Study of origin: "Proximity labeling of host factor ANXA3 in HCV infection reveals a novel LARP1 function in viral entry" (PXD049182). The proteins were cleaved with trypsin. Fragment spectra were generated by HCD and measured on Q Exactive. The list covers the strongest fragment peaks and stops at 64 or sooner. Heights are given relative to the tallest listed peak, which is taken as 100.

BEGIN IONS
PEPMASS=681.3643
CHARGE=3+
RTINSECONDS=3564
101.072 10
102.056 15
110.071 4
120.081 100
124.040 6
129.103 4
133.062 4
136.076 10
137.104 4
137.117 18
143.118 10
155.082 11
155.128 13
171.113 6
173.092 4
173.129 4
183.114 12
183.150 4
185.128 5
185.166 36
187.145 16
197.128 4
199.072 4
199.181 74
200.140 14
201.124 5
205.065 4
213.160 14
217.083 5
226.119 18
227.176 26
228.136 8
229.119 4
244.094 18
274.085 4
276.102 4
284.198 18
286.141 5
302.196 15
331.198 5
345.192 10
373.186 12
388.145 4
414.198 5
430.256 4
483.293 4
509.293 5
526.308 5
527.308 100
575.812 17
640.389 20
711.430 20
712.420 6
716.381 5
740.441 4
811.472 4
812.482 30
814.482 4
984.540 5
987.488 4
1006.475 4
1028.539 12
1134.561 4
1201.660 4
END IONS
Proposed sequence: IIGLDQVAGM[Oxidation]SETALPGAFK[Label:13C(6)15N(2)] (0.99)
Elemental formula: C84[13C]6H148N20[15N]2O29S
Calculated mass: 2041.0645 Da
Error: +3.2 ppm
Explained intensity: 72%
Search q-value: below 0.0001
Protein match: Myosin-9 (MYH9, P35579)
Residues: 618-637
Assigned peaks:
m/z 101.07: imm. Q
m/z 102.06: imm. E
m/z 120.08: imm. F
m/z 137.12: y1-H2O
m/z 143.12: internal IG-CO
m/z 155.08: internal PG
m/z 155.13: y1
m/z 171.11: internal IG
m/z 173.09: internal TA
m/z 185.13: internal AL
m/z 199.07: internal SE-H2O
m/z 199.18: a2
m/z 200.14: internal QV-CO
m/z 201.12: internal LD-CO
m/z 205.07: internal GM[Oxidation]
m/z 217.08: internal SE
m/z 226.12: internal PGA
m/z 227.18: b2
m/z 228.14: internal QV
m/z 229.12: internal LD
m/z 244.09: internal DQ
m/z 276.10: internal AGM[Oxidation]
m/z 284.20: b3
m/z 286.14: internal GLD
m/z 302.20: y2
m/z 373.19: internal PGAF
m/z 414.20: internal GLDQ
m/z 430.26: y4
m/z 527.31: y5
m/z 640.39: y6
m/z 711.43: y7
m/z 812.48: y8